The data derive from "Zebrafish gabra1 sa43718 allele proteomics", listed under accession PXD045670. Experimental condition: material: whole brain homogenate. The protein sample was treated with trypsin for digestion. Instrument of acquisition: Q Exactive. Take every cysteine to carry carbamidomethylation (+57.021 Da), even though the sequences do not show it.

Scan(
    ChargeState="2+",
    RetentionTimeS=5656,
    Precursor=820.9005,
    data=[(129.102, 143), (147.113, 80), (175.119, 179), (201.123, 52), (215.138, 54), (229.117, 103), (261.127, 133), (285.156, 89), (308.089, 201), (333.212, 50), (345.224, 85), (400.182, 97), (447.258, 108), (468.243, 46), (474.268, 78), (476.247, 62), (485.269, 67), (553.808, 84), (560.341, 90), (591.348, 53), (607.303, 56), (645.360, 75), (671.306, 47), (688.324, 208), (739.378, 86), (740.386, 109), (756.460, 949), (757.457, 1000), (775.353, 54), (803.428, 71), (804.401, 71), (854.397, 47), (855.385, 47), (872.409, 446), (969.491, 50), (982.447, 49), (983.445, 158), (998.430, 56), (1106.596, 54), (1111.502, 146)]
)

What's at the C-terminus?
K, that is, lysine.

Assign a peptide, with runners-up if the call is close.
VENGIQQPSPDQNSK
Match confidence: 0.99
Other contenders: -

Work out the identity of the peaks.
{"y1 +K": 147.11, "y4 +QNS": 476.25, "y6 +PD": 688.32, "y7 +S": 775.35, "y8 +P": 872.41, "b2 +VE": 229.12, "b4 +NG": 400.18, "y1-H2O": 129.10, "y8-H2O": 854.40, "y8-NH3": 855.39, "y9-H2O": 982.45, "y9-NH3": 983.45, "y10-NH3": 1111.50, "a2": 201.12, "int(NGI)": 285.16}

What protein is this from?
Paralemmin 1b isoform X1 (palm1b, A0AC58GIN9), residues 116 to 130.

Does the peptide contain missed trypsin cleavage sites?
No missed sites.